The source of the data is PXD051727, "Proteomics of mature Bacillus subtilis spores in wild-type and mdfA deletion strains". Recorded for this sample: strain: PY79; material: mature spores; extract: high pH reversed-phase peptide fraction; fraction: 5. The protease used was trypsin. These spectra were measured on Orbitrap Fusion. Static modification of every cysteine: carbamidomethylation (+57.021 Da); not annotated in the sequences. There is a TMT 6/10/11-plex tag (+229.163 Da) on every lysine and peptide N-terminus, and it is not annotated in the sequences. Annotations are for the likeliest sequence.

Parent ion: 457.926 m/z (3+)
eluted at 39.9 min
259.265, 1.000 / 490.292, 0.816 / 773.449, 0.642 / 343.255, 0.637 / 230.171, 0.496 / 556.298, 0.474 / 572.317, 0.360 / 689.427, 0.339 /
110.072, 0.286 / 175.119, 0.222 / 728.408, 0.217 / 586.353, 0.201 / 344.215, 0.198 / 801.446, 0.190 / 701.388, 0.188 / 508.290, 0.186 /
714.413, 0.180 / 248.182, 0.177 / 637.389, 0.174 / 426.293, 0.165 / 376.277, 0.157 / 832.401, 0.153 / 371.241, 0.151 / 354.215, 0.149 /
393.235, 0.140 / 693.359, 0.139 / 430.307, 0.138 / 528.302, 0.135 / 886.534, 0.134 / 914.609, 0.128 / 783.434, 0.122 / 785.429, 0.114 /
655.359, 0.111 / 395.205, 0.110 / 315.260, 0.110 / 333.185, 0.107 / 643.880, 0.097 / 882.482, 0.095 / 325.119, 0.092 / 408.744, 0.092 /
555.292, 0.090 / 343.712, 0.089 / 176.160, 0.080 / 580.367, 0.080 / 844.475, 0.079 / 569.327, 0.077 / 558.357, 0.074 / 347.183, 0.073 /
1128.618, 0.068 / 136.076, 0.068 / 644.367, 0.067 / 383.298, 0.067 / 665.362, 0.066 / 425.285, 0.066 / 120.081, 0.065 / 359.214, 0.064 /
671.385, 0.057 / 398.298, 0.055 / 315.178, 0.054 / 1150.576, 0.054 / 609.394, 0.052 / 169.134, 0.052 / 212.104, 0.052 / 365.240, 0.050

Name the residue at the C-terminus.
Residue: arginine (R).

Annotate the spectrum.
{"175.119": "y1", "371.241": "y3", "572.317": "y5", "671.385": "y6", "728.408": "y7", "785.429": "y8", "882.482": "y9", "343.255": "b1", "490.292": "b2", "644.367": "b4", "701.388": "b5", "354.215": "y3-NH3", "555.292": "y5-NH3", "426.293": "b2-CH4SO", "580.367": "b4-CH4SO", "637.389": "b5-CH4SO", "315.260": "a1", "212.104": "internal PGG", "230.171": "cleaved tag"}

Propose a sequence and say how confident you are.
LM(ox)PGGVNSPVR - 0.99

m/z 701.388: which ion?
The peak at m/z 701.388 comes from b5, that is, the first 5 residues (LMPGG), charge 1+.

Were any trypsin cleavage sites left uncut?
None present.

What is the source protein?
Glutamate-1-semialdehyde 2,1-aminomutase (hemL, P30949), residues 17 to 27.

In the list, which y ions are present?
y1, y3, y5, y6, y7, y8 and y9.